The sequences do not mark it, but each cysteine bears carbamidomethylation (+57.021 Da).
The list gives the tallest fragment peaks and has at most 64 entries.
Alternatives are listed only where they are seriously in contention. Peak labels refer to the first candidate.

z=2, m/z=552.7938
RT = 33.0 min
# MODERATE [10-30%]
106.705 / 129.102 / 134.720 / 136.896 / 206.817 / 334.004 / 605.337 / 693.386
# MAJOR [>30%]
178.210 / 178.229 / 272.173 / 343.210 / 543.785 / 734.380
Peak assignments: y2 +PR 272.173, y3 +A 343.210, y5 +YV 605.337, y6 +E 734.380, parent-H2O^2+ 543.785
Match: QK(gg)EYVAPR
Match probability: 0.99
Also possible: none
Elemental formula: C48H77N15O15
Error: +0.6 ppm
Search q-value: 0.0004
Protein match: Importin-8 (IPO8, O15397)
Protein's organism: Homo sapiens
Residues whose order the peaks leave open: Q1-K2, Y4-V5, P7-R8

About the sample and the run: Sample from Homo sapiens. Experimental condition: strain: HEK293T; material: cells; genotype: mysterin RZ finger mutant (H4509A) overexpression; extract: K-ε-GG ubiquitin remnant peptide enrichment. Cleaved with trypsin. The mass spectrometer used was Orbitrap Fusion Lumos, with HCD as the fragmentation method.